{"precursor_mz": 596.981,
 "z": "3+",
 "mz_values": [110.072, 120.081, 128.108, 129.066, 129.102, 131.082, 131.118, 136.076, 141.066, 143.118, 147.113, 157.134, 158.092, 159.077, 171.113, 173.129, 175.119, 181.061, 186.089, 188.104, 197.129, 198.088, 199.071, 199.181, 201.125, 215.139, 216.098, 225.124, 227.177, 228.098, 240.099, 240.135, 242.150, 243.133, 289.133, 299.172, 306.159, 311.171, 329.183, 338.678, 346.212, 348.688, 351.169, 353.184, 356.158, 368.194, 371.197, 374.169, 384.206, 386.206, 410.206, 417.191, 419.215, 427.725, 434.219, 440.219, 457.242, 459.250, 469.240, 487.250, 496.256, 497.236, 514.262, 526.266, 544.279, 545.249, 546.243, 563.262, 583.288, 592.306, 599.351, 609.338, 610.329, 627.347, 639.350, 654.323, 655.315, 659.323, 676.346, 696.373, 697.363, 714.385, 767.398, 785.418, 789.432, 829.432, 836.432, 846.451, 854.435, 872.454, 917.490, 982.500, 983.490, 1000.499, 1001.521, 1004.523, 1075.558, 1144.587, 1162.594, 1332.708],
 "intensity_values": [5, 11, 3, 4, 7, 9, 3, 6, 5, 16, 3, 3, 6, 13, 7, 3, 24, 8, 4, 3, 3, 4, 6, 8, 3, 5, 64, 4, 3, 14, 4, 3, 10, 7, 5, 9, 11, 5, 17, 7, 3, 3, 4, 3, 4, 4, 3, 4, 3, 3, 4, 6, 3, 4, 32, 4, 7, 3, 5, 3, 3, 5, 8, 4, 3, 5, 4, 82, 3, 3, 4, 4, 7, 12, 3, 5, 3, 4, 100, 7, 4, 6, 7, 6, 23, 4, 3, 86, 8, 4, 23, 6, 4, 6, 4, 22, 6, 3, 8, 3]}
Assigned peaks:
ion	m/z
y1+	175.119
y2+	306.159
y3+	434.219
y4+	563.262
y5+	676.346
y5++	338.678
y6+	789.432
y7+	846.451
y8+	917.490
y8++	459.250
y9+	1004.523
y10+	1075.558
y11+	1162.594
y13+	1332.708
b2+	216.098
b3+	329.183
b4+	457.242
b5+	514.262
b6+	627.347
b7+	714.385
b8+	785.418
b9+	872.454
b11+	1000.499
y1-NH3+	158.092
y2-NH3+	289.133
y3-NH3+	417.191
y4-H2O+	545.249
y5-NH3+	659.323
y7-NH3+	829.432
y11-H2O+	1144.587
b2-H2O+	198.088
b2-NH3+	199.071
b3-H2O+	311.171
b4-NH3+	440.219
b5-H2O+	496.256
b5-NH3+	497.236
b6-H2O+	609.338
b7-H2O+	696.373
b9-H2O+	854.435
b11-H2O+	982.500
b11-NH3+	983.490
a2+	188.104
a6+	599.351
int(AG)	129.066
int(SA-CO)	131.082
int(SA-H2O)	141.066
int(GL-CO)	143.118
int(SA)	159.077
int(GL)	171.113
int(LS-CO)	173.129
int(QG)	186.089
int(LL-CO)	199.181
int(LS)	201.125
int(LE-CO)	215.139
int(LE-H2O)	225.124
int(LL)	227.177
int(QL)	242.150
int(LE)	243.133
int(LQG)	299.172
int(QGLS)	386.206
ID: SQLQGLSASAGLLEQMR [confident]
Theoretical neutral mass: 1787.9200 Da | Bond coverage: 15 of 16 | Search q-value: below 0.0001 | Protein's organism: Homo sapiens | Order not fixed by the main ion series: S1-Q2

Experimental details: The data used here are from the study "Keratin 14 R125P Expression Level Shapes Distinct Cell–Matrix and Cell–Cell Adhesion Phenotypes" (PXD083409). Derived from Homo sapiens. Cells grown 72 h, crosslinked with DTBP, lysed in RIPA, cell bodies washed off, adhesion complexes scraped, acetone-precipitated, in-gel trypsin digested; nanoLC-MS/MS (UltiMate 3000, Q Exactive HF, 60 min gradient), Mascot/Scaffold spectral counting. The sample: material: integrin adhesion complexes from keratinocytes; time: 72 h culture; extract: DTBP-crosslinked integrin adhesion complex isolation, in-gel trypsin digestion. Proteins were cut into peptides with trypsin. The mass spectrometer used for acquisition was Q Exactive HF.